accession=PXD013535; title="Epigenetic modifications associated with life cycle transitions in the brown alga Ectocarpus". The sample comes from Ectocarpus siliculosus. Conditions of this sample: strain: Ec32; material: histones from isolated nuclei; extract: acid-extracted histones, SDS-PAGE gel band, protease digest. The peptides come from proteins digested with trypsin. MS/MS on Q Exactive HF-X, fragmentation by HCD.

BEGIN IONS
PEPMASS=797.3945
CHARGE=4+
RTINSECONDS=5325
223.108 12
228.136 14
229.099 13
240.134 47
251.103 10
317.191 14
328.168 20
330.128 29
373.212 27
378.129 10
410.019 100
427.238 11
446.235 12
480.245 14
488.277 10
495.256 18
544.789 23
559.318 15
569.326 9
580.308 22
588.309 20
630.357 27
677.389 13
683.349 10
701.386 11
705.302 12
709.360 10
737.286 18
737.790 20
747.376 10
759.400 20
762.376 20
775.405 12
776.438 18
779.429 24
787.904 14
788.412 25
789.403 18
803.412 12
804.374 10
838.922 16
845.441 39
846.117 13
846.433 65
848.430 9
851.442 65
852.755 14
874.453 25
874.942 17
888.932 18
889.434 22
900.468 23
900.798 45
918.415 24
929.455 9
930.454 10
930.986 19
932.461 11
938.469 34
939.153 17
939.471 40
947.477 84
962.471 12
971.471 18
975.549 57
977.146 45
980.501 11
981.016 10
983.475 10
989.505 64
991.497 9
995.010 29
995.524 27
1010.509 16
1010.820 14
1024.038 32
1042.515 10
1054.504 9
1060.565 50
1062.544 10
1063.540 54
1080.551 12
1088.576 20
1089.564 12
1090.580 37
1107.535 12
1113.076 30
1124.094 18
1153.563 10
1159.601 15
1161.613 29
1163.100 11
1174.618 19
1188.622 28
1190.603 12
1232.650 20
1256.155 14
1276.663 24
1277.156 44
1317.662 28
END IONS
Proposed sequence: ASVDDFPMVVHLVSDEKEQLTSEALEAAR
ID confidence: 0.99
Mods: none; Chemical formula: C137H220N36O49S; Monoisotopic mass: 3185.5551 Da; Protein's organism: Ectocarpus siliculosus
Peak assignments:
317.191 y3
446.235 y4
559.318 y5
630.357 y6
759.400 y7
846.433 y8
947.477 y9
1060.565 y10
1188.622 y11
1317.662 y12
787.904 y14^2
888.932 y16^2
938.469 y17^2
995.010 y18^2
1063.540 y19^2
709.360 y19^3
1113.076 y20^2
775.405 y21^3
1276.663 y23^2
851.442 y23^3
900.468 y24^3
977.146 y26^3
747.376 b20^3
930.454 y9-NH3
240.134 b3-H2O
328.168 internal PMV
330.128 internal VDD
378.129 internal DDF
427.238 internal PMVV
788.412 y14^2 iso1
889.434 y16^2 iso1
900.798 y24^3 iso1
1277.156 y23^2 iso1